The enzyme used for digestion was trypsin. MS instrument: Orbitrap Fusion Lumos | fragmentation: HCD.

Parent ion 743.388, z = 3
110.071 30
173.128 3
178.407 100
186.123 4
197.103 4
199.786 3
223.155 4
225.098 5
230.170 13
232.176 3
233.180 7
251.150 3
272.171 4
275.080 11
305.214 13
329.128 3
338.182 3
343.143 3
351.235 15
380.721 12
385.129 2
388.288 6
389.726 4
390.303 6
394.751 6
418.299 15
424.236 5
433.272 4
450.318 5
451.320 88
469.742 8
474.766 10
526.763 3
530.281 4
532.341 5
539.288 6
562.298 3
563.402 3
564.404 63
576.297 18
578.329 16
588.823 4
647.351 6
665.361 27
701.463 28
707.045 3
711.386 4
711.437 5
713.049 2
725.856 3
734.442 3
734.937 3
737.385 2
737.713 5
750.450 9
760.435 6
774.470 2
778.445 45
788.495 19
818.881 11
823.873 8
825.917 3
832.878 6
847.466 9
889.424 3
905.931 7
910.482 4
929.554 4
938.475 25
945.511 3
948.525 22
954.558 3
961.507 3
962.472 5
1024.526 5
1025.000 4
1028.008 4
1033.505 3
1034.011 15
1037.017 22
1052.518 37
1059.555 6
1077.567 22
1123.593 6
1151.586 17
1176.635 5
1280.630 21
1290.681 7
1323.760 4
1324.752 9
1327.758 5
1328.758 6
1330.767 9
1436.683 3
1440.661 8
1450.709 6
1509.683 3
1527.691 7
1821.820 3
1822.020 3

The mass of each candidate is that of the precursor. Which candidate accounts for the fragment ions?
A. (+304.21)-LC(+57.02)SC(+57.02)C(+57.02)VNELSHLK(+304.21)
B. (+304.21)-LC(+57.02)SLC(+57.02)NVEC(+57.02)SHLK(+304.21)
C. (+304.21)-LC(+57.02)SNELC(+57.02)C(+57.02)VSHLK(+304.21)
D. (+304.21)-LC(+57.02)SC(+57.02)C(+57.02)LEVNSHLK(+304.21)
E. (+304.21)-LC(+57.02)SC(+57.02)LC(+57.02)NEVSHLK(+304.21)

B.

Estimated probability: 99%
Peak assignments:
y1 451.32
y2 564.40
b4 778.45
b6 1052.52
H immonium 110.07
y3 701.46
b3 665.36
b5 938.48
y5 948.53
y6 1077.57
b8 1280.63
y4 788.50
b7 1151.59
b2 578.33
b1 418.30
y3 2+ 351.24
tag ion 305.21
internal-C(+57.02)N 275.08
y5 2+ 474.77
a4 750.45
b11-H2O 2+ 823.87
b9 1440.66
b10 1527.69
y8 1290.68
y12 2+ 905.93
y9 1450.71
y6 2+ 539.29
y4 2+ 394.75
a7 1123.59
a1 390.30
b4-H2O 760.44
b3-H2O 647.35
y6-H2O 1059.56
b11 2+ 832.88
a6 1024.53
precursor-NH3 3+ 737.71
y7 1176.64
internal-SH 225.10
a5 910.48
internal-SH-CO 197.10
internal-HL-CO 223.16
y6-H2O 2+ 530.28
y7 2+ 588.82
internal-HL 251.15
b10-H2O 1509.68
internal-SHL 338.18
y9 2+ 725.86
b12 2+ 889.42
y11 2+ 825.92
internal-C(+57.02)SH 385.13
precursor-H2O 3+ 737.39